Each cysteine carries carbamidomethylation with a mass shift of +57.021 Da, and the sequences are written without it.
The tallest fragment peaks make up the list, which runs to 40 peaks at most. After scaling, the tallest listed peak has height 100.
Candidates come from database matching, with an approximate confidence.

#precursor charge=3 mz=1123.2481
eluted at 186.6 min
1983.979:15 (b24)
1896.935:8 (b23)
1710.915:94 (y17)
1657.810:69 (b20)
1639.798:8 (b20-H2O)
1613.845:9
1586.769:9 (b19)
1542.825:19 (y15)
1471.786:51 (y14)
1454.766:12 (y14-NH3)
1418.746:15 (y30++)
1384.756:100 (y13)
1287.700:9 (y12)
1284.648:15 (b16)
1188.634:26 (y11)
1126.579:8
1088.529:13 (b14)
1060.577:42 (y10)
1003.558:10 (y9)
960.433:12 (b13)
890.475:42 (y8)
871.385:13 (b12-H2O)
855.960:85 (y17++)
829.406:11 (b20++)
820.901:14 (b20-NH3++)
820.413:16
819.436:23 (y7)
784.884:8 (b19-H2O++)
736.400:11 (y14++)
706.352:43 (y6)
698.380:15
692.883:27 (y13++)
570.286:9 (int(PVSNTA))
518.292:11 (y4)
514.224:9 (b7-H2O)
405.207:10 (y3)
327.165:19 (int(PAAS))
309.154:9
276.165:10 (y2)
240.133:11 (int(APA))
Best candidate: SAASGSAGGGSVAKPVSNTAPAASPVQGIALGMIETR (99%)
PTMs: none
Formula: C141H239N43O50S
Monoisotopic mass: 3366.7202 Da
Cleavages seen: 19 of 36
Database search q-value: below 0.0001
Precursor neutral mass: 3366.722 Da
Residues whose order the peaks leave open: S1-A7, G8-A13, P15-V16, S17-T19, P21-A22, G32-M33, T36-R37

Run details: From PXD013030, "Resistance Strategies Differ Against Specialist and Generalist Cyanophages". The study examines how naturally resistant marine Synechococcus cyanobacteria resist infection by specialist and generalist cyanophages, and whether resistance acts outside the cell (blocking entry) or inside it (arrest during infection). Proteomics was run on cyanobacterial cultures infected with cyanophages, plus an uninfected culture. Experimental condition: organism: Synechococcus; treatment: cyanophage infection. Proteins were cut into peptides with trypsin. Recorded with HCD fragmentation (instrument: Q Exactive).